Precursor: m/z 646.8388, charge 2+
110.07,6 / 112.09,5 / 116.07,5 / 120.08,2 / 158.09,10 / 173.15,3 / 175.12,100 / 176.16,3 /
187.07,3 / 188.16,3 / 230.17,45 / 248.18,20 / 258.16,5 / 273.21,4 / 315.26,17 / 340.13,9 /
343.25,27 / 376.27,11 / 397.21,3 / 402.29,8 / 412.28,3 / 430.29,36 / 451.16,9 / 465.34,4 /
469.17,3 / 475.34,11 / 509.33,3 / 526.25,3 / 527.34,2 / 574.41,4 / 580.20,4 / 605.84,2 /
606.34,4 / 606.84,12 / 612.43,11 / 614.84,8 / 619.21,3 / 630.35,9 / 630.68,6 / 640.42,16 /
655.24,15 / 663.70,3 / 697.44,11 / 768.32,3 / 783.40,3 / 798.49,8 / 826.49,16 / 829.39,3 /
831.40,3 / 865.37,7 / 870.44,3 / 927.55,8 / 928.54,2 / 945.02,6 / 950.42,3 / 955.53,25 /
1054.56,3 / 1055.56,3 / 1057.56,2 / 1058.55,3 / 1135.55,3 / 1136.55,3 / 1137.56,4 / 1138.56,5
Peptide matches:
  [TMT6plex]-LSPLGEEM[Dioxidation]R, probability 0.90
Modifications: a TMT 6/10/11-plex tag on the N-terminus and dioxidation on M8
Formula: C51[13C]4H94N13[15N]O19S
Share of listed intensity explained: 60%
Bond coverage: 8 of 8
From protein: Apolipoprotein A-I (APOA1, P02647)
Position in protein: 165-173
Species: Homo sapiens
Precursor neutral mass: 1291.663 Da
Ions assigned: Imm-R-NH3 112.09; y1-NH3+ 158.09; y1+ 175.12; internal GE 187.07; tag ion 230.17; a1+ 315.26; b1+ 343.25; internal PLGE 397.21; a2+ 402.29; b2-H2O+ 412.28; b2+ 430.29; b3-H2O+ 509.33; internal PLGEE 526.25; b3+ 527.34; a4+ 612.43; b4+ 640.42; b5+ 697.44; a6+ 798.49; b6+ 826.49; y8+ 950.42; b7+ 955.53

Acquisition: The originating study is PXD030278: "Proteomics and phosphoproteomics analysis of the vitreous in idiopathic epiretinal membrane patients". The analysed material came from Homo sapiens. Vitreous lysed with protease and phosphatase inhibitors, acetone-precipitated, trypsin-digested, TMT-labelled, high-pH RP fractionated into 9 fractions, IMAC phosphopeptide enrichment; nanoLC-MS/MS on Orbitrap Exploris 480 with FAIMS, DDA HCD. Sample details: material: vitreous humor. Proteins were proteolysed with trypsin. Measured on Orbitrap Exploris 480 (HCD).